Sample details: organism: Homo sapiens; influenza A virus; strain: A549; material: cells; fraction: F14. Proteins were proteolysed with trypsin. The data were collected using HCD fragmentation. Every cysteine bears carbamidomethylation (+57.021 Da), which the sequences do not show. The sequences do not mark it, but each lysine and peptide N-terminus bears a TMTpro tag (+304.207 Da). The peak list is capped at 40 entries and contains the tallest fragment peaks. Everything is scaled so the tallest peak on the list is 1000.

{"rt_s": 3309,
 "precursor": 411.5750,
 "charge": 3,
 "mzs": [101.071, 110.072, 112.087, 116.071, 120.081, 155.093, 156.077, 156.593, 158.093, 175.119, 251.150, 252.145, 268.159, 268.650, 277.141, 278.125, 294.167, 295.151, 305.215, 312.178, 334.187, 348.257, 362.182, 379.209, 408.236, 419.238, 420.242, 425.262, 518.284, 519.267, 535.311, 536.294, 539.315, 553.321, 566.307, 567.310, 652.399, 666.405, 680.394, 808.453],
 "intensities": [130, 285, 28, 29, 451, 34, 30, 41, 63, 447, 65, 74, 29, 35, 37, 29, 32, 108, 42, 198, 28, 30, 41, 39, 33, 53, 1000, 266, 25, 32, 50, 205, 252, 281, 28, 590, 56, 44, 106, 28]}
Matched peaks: y1 at 175.12 | y2 at 312.18 | y2^2+ at 156.59 | y3 at 425.26 | y4 at 553.32 | y5 at 666.41 | b1 at 420.24 | b2 at 567.31 | b3 at 680.39 | b4 at 808.45 | y1-17 at 158.09 | y2-18 at 294.17 | y2-17 at 295.15 | y3-17 at 408.24 | y4-18 at 535.31 | y4-17 at 536.29 | y4-17^2+ at 268.65 | a2 at 539.32 | a3 at 652.40 | LH internal at 251.15 | QLH internal at 379.21 | imm. Q at 101.07 | imm. H at 110.07 | imm. R-17 at 112.09 | imm. F at 120.08 | cleaved tag at 305.22
Best match: DFLQLHR (secure)
Modified residues: only the fixed ones
Chemical formula: C50[13C]7H90N14[15N]2O14
Monoisotopic mass: 1231.6998 Da
Bond coverage: 6 of 6
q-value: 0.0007
Protein: Phospholipase D2 (PLD2, O14939)
Residues: 316-322
Stretches of unproven order: none